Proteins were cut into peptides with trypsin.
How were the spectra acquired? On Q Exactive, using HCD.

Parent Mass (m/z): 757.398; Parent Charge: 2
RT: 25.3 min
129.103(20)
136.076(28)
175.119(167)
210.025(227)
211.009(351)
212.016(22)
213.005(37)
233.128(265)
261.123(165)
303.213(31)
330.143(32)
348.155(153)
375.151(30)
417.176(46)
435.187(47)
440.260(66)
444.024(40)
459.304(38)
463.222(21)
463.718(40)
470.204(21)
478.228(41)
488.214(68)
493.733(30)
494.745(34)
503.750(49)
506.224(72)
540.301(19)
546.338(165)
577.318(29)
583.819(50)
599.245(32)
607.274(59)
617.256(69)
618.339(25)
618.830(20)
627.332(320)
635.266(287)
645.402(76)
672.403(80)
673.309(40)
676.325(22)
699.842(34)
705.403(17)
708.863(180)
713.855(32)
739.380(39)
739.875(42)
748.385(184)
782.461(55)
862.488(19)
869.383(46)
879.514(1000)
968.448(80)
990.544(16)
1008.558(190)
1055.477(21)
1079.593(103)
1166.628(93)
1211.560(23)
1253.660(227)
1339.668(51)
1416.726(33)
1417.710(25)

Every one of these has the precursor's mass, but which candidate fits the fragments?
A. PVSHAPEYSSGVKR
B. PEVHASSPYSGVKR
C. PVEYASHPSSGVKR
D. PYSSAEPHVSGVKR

D
Matches among the b and y ions: 10 for A, 11 for B, 10 for C and 27 for D.

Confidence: 0.90
What each peak is:
ion	m/z
y1	175.119
y2	303.213
y4	459.304
y5	546.338
y6	645.402
y7	782.461
y8	879.514
y8++	440.260
y9	1008.558
y10	1079.593
y10++	540.301
y11	1166.628
y11++	583.819
y12	1253.660
y12++	627.332
y13	1416.726
y13++	708.863
b2	261.123
b3	348.155
b4	435.187
b5	506.224
b6	635.266
b8	869.383
b9	968.448
b10	1055.477
b12	1211.560
b13	1339.668
y8-NH3	862.488
y9-H2O	990.544
b3-H2O	330.143
b4-H2O	417.176
b5-H2O	488.214
b6-H2O	617.256
a2	233.128
a5	478.228
a6	607.274
p-H2O++	748.385
internal SSAE	375.151
immonium Y	136.076